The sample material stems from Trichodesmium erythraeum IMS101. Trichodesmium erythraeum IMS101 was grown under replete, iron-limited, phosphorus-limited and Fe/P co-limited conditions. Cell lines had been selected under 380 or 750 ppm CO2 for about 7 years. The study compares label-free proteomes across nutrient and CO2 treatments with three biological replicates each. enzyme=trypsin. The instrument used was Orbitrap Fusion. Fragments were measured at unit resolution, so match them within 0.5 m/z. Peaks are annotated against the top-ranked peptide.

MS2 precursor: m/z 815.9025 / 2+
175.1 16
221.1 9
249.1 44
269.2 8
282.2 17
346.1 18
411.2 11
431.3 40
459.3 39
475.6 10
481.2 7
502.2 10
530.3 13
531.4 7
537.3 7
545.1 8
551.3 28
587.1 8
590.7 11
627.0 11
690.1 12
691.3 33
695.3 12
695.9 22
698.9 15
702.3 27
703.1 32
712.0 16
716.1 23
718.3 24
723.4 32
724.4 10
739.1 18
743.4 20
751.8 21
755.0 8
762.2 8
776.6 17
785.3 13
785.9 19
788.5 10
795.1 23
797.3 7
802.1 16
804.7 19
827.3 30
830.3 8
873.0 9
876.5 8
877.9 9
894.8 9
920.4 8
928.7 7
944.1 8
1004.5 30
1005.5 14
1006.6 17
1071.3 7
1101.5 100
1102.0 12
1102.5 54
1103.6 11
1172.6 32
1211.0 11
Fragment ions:
- 175.1: y1 +R
- 691.3: y5
- 1004.5: y8 +PSE
- 1101.5: y9 +P
- 551.3: y9²⁺
- 1172.6: y10 +A
- 249.1: b2 +[-17.0265]-QH
- 346.1: b3 +P
- 459.3: b4 +I
- 530.3: b5 +A
- 221.1: a2
- 431.3: a4
- 502.2: a5
- 1005.5: y8 M+1
Call: [-17.0265]-QHPIAPPSEPQQYR
Confidence in the match: 99%
Alternative assignments: none in contention
Theoretical neutral mass: 1629.7900 Da | Precursor mass error: +0.3 ppm | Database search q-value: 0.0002 | Protein match: Uncharacterized protein (Tery_2394, Q112G2) | Location: 59-72 | Observed mass: 1629.790 Da